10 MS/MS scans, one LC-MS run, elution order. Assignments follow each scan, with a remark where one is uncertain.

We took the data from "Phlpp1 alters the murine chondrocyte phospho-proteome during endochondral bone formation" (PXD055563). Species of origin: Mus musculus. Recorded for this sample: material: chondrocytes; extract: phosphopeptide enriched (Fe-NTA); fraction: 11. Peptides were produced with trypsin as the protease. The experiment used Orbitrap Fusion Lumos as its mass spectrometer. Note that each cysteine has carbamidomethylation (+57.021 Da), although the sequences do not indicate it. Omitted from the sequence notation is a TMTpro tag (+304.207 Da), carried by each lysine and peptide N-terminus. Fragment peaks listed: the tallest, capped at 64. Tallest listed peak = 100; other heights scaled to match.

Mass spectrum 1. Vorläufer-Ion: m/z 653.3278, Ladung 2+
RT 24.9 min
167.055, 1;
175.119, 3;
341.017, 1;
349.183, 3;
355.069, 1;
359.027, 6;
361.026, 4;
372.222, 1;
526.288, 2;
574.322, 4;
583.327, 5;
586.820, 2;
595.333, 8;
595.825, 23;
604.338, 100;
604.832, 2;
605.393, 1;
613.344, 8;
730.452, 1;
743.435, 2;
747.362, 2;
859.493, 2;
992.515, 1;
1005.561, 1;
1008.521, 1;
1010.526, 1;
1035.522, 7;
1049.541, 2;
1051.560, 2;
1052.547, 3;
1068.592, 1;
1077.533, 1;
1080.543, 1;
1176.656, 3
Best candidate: RS[Phospho]ISESSR, 55%; or RSIS[Phospho]ESSR, 45%
The peaks do not settle the modification site.
Assignments for the first candidate: 175.119 -> y1, 349.183 -> y3, 747.362 -> y7-H3PO4, 730.452 -> b4-H3PO4, 859.493 -> b5-H3PO4, 604.338 -> precursor-H3PO4 2+

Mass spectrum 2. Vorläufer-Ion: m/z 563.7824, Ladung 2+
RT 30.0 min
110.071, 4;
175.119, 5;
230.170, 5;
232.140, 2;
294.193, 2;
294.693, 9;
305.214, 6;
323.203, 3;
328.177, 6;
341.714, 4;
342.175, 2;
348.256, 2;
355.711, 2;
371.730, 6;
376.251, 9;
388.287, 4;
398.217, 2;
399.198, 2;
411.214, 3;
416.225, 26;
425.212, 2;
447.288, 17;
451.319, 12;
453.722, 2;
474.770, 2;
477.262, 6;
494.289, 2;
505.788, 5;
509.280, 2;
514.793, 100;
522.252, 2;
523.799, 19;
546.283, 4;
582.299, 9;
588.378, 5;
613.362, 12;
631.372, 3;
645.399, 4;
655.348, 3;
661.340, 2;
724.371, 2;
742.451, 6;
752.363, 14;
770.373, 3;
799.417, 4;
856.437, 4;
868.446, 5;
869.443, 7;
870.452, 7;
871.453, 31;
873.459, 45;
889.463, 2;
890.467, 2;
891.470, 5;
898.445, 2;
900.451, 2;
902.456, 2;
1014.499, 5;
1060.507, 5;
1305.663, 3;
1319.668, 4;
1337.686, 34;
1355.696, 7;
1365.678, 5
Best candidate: AAPS[Phospho]PSGR, 99%
Formula: C38[13C]7H77N12[15N]2O17P
Precursor error: -0.2 ppm
Explained intensity: 37%
Assignments: 175.119 -> y1, 232.140 -> y2, 416.225 -> y4, 376.251 -> b1, 447.288 -> b2, 398.217 -> y4-H2O, 399.198 -> y4-NH3, 582.299 -> y6-H3PO4, 613.362 -> b4-H3PO4, 348.256 -> a1, 514.793 -> precursor-H3PO4 2+, 305.214 -> cleaved tag

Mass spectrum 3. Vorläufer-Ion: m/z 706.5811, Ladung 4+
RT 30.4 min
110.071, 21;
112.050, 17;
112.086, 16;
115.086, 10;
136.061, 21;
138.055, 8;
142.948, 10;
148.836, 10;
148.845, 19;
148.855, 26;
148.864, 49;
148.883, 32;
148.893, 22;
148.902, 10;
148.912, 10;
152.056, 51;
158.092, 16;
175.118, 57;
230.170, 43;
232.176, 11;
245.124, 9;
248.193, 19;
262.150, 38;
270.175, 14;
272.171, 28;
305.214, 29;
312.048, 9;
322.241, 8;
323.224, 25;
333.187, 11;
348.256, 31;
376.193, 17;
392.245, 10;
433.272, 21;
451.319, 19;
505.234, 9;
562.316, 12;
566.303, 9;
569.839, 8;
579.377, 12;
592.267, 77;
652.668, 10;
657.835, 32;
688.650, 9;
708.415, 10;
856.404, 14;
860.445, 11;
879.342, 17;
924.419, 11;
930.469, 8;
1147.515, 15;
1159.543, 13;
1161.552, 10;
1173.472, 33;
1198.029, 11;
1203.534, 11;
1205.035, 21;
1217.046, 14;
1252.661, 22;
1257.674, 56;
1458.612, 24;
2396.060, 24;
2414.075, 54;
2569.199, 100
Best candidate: QASDKEERPS[Phospho]QGDDSENSR, 90%; or QAS[Phospho]DKEERPSQGDDSENSR, 5%
The peaks do not settle the modification site.
Formula: C97[13C]14H182N31[15N]4O48P
Precursor error: -0.4 ppm
Explained intensity: 26%
Assignments for the first candidate: 175.118 -> y1, 262.150 -> y2, 376.193 -> y3, 505.234 -> y4, 592.267 -> y5, 879.342 -> y8, 433.272 -> b1, 569.839 -> b5 2+, 158.092 -> y1-NH3, 245.124 -> y2-NH3, 1173.472 -> y11-H3PO4, 1458.612 -> y13-H3PO4, 112.086 -> immonium R-NH3, 305.214 -> cleaved tag

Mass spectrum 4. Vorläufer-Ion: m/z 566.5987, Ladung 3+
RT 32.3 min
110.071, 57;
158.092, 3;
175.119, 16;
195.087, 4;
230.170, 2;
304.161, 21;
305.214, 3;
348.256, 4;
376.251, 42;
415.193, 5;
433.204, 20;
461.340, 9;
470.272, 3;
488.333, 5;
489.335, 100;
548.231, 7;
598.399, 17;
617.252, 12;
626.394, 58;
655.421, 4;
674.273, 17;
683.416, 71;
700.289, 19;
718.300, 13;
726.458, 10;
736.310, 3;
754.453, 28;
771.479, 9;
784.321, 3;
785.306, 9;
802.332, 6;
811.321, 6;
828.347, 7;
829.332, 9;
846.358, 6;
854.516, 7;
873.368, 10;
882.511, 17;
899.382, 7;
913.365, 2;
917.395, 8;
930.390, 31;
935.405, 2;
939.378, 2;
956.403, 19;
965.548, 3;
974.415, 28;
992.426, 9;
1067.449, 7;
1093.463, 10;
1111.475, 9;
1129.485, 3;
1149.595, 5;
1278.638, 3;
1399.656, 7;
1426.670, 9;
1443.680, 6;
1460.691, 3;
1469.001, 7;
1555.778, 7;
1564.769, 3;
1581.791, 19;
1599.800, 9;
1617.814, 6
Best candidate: ALHGAQTS[Phospho]DEER, 95%
Formula: C60[13C]7H110N19[15N]2O28P
Precursor error: +0.0 ppm
Explained intensity: 67%
Assignments: 175.119 -> y1, 304.161 -> y2, 433.204 -> y3, 548.231 -> y4, 376.251 -> b1, 489.335 -> b2, 626.394 -> b3, 683.416 -> b4, 754.453 -> b5, 882.511 -> b6, 158.092 -> y1-NH3, 415.193 -> y3-H2O, 617.252 -> y5-H3PO4, 718.300 -> y6-H3PO4, 846.358 -> y7-H3PO4, 917.395 -> y8-H3PO4, 974.415 -> y9-H3PO4, 1111.475 -> y10-H3PO4, 965.548 -> b7-H2O, 348.256 -> a1, 461.340 -> a2, 598.399 -> a3, 655.421 -> a4, 726.458 -> a5, 854.516 -> a6, 195.087 -> int. HG, 110.071 -> immonium H, 305.214 -> cleaved tag

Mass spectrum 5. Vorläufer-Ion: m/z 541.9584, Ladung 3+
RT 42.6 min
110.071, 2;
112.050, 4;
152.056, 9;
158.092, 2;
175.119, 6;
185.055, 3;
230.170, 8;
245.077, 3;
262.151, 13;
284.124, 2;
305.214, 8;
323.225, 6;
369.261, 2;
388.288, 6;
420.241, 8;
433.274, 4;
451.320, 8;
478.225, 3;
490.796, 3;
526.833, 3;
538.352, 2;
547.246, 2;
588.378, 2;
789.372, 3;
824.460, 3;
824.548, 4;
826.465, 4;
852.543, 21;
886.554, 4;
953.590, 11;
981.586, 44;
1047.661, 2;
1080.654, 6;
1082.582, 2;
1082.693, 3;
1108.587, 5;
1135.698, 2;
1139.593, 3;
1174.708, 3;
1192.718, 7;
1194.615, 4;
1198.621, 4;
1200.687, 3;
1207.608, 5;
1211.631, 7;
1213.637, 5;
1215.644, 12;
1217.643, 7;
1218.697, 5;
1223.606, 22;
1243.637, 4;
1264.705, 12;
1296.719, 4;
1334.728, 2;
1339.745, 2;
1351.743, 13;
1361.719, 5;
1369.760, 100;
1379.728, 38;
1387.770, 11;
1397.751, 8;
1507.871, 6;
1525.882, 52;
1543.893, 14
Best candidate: KLES[Phospho]SESR, 85%
Formula: C53[13C]14H117N14[15N]4O25P
Precursor error: +0.5 ppm
Explained intensity: 9%
Assignments: 175.119 -> y1, 262.151 -> y2, 478.225 -> y4, 369.261 -> b1 2+, 158.092 -> y1-NH3, 547.246 -> y5-H3PO4, 789.372 -> y7-H3PO4, 1135.698 -> b5-H3PO4, 1215.644 -> b5-H2O, 305.214 -> cleaved tag

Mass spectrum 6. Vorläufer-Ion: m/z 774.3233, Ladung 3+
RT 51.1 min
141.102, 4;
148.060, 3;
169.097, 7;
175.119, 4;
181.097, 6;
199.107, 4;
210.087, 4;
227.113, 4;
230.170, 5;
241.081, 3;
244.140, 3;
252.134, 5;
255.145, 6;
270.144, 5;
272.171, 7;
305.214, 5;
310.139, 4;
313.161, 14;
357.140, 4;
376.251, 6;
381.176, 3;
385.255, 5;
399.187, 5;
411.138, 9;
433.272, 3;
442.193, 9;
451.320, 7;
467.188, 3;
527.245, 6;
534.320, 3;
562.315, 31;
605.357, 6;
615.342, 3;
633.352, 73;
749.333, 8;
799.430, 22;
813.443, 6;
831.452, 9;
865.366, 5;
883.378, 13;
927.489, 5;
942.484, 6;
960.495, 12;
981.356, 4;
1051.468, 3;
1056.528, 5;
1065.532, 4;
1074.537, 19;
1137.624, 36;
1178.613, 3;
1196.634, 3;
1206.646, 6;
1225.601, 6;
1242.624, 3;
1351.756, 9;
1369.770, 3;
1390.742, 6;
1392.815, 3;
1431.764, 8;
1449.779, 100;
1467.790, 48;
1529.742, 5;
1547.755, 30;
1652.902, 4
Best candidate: AGEAPTENPAPATEQS[Phospho]S[Phospho]AE, 50%; or AGEAPTENPAPAT[Phospho]EQS[Phospho]SAE, 25%; or AGEAPTENPAPAT[Phospho]EQSS[Phospho]AE, 25%
The peaks do not settle the modification site.
Assignments for the first candidate: 148.060 -> y1, 376.251 -> b1, 433.272 -> b2, 562.315 -> b3, 633.352 -> b4, 831.452 -> b6, 960.495 -> b7, 1074.537 -> b8, 1242.624 -> b10, 981.356 -> y9-H3PO4, 615.342 -> b4-H2O, 813.443 -> b6-H2O, 942.484 -> b7-H2O, 1056.528 -> b8-H2O, 1225.601 -> b10-NH3, 534.320 -> a3, 605.357 -> a4, 252.134 -> int. APT-H2O, 270.144 -> int. APT, 399.187 -> int. EAPT, 442.193 -> int. PTEN, 527.245 -> int. PATEQ, 305.214 -> cleaved tag

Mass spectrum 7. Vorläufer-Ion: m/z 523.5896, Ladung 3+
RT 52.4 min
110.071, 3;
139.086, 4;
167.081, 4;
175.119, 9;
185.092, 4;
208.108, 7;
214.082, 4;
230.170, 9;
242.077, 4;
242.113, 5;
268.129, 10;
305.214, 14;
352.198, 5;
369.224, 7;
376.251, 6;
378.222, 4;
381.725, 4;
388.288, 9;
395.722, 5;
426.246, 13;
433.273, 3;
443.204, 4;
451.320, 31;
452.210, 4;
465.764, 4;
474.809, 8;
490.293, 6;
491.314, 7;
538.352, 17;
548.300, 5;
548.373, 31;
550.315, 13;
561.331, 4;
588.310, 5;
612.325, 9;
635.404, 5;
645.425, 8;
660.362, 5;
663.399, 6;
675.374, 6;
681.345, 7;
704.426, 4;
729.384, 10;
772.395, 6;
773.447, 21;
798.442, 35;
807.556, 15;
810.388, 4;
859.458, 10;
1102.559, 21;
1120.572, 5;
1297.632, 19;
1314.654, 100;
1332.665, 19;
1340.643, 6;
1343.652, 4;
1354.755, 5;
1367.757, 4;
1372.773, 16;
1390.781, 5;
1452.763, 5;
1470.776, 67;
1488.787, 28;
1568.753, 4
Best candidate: AREES[Phospho]WGPPR, 90%
Formula: C59[13C]7H103N18[15N]2O22P
Precursor error: +0.0 ppm
Explained intensity: 16%
Assignments: 175.119 -> y1, 369.224 -> y3, 426.246 -> y4, 612.325 -> y5, 376.251 -> b1, 395.722 -> b4 2+, 352.198 -> y3-NH3, 681.345 -> y6-H3PO4, 810.388 -> y7-H3PO4, 859.458 -> b5-H3PO4, 1102.559 -> b7-H3PO4, 1568.753 -> precursor, 305.214 -> cleaved tag

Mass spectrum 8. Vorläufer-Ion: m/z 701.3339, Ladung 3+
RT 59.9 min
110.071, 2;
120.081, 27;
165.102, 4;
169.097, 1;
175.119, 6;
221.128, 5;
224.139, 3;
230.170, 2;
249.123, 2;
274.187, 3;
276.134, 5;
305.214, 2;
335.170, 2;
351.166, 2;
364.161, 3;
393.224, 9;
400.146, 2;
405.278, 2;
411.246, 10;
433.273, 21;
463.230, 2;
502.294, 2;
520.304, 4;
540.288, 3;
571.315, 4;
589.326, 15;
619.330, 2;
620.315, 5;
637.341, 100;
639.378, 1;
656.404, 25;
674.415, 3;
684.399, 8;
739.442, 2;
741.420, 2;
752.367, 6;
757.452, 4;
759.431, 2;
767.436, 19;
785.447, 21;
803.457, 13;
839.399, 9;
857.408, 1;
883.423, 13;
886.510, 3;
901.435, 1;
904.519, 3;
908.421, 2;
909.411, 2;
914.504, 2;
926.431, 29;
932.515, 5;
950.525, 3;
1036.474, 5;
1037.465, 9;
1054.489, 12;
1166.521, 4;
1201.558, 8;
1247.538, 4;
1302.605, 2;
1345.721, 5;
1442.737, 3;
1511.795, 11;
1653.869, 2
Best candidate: QSS[Phospho]LTFQSSDPEHVR, 95%
Formula: C80[13C]7H138N23[15N]2O33P
Precursor error: -0.2 ppm
Explained intensity: 68%
Assignments: 175.119 -> y1, 274.187 -> y2, 411.246 -> y3, 540.288 -> y4, 637.341 -> y5, 752.367 -> y6, 839.399 -> y7, 926.431 -> y8, 1054.489 -> y9, 1201.558 -> y10, 1302.605 -> y11, 433.273 -> b1, 520.304 -> b2, 901.435 -> b5, 619.330 -> y5-H2O, 620.315 -> y5-NH3, 908.421 -> y8-H2O, 909.411 -> y8-NH3, 1036.474 -> y9-H2O, 1037.465 -> y9-NH3, 502.294 -> b2-H2O, 589.326 -> b3-H3PO4, 803.457 -> b5-H3PO4, 883.423 -> b5-H2O, 950.525 -> b6-H3PO4, 405.278 -> a1, 221.128 -> int. TF-CO, 249.123 -> int. TF, 276.134 -> int. FQ, 364.161 -> int. PEH, 463.230 -> int. PEHV, 110.071 -> immonium H, 120.081 -> immonium F, 305.214 -> cleaved tag

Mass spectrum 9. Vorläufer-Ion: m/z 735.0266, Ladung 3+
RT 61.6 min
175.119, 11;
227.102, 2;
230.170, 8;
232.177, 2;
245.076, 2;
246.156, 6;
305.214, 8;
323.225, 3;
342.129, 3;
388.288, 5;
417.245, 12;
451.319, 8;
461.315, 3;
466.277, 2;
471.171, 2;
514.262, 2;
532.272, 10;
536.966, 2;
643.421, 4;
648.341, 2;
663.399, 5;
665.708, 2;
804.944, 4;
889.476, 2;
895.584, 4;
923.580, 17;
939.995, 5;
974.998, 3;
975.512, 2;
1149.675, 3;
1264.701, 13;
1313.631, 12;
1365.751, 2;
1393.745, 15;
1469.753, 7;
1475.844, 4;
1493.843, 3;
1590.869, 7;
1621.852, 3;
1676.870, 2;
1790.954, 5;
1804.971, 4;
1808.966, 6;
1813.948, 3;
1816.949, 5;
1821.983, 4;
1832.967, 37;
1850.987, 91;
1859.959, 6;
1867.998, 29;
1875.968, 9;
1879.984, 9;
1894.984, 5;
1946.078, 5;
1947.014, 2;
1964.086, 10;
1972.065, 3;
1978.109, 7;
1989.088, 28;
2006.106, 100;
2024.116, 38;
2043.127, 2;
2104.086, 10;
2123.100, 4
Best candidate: RLS[Phospho]S[Phospho]SEKDDLER, 70%; or RLS[Phospho]SS[Phospho]EKDDLER, 10%; or RLSS[Phospho]S[Phospho]EKDDLER, 10%
The peaks do not settle the modification site.
Assignments for the first candidate: 175.119 -> y1, 417.245 -> y3, 532.272 -> y4, 648.341 -> y8 2+, 461.315 -> b1, 514.262 -> y4-H2O, 643.421 -> b3-H3PO4, 305.214 -> cleaved tag

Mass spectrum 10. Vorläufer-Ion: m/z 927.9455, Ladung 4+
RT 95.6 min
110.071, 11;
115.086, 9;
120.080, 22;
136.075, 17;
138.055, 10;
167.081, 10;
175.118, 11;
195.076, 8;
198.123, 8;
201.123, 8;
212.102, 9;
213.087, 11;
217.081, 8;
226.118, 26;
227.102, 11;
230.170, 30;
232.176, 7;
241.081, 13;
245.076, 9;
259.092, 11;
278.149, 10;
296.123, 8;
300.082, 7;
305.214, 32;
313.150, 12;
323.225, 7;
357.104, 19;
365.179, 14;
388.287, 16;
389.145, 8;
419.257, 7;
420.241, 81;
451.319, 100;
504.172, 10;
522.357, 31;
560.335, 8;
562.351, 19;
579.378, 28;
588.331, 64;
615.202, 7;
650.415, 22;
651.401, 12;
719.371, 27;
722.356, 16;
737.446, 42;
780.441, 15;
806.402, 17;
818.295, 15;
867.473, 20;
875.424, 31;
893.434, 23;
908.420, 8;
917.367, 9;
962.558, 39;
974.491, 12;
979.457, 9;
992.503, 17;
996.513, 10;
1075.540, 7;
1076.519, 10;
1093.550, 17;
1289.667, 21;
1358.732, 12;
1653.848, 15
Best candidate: DPAMSSVTLT[Phospho]PPTS[Phospho]PEEVQTVDPQSAQK, 65%; or DPAMSSVTLT[Phospho]PPT[Phospho]SPEEVQTVDPQSAQK, 10%; or DPAMSSVTLT[Phospho]PPTSPEEVQT[Phospho]VDPQSAQK, 5%
The peaks do not settle the modification site.
Assignments for the first candidate: 451.319 -> y1, 579.378 -> y2, 650.415 -> y3, 737.446 -> y4, 962.558 -> y6, 420.241 -> b1, 588.331 -> b3, 719.371 -> b4, 806.402 -> b5, 893.434 -> b6, 992.503 -> b7, 1093.550 -> b8, 562.351 -> y2-NH3, 875.424 -> b6-H2O, 974.491 -> b7-H2O, 1075.540 -> b8-H2O, 1289.667 -> b10-H3PO4, 560.335 -> a3, 198.123 -> int. PQ-CO, 201.123 -> int. VT, 213.087 -> int. DP, 226.118 -> int. PQ, 227.102 -> int. PE, 241.081 -> int. EE-H2O, 259.092 -> int. EE, 313.150 -> int. PQS, 305.214 -> cleaved tag